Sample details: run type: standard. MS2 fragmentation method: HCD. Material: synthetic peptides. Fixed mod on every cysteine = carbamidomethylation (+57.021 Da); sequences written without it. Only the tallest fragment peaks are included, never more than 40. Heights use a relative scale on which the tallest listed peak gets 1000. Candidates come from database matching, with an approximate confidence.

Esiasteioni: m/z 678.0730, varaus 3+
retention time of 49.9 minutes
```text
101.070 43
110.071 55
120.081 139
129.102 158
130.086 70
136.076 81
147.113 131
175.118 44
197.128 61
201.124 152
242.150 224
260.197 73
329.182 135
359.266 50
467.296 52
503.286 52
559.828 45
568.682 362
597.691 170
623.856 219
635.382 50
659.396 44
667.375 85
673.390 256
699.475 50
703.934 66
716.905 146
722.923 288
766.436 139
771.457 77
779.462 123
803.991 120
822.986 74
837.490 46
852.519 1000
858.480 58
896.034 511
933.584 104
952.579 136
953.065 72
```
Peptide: GALSPSLGRLFPHLQVVIK
Estimated confidence: secure
Calculated monoisotopic mass: 2031.1993 Da; Explained intensity: 61%; Bonds covered: 10 of 18; Precursor neutral mass: 2031.197 Da; Residues whose order the peaks leave open: G1-A2, S6-L7, G8-F11, P12-H13, L14-V16
Identified fragments: a2 at 101.07 | immonium H at 110.07 | immonium F at 120.08 | y1-H2O at 129.10 | y1-NH3 at 130.09 | y1 at 147.11 | LS internal at 201.12 | b3 at 242.15 | y2 at 260.20 | b4 at 329.18 | y3 at 359.27 | y8(2+) at 467.30 | y16(3+) at 597.69 | b13(2+) at 667.38 | y6 at 699.48 | y12(2+) at 703.93 | y14(2+) at 803.99 | y15(2+) at 852.52 | y16(2+) at 896.03 | y8 at 933.58 | y17(2+) at 952.58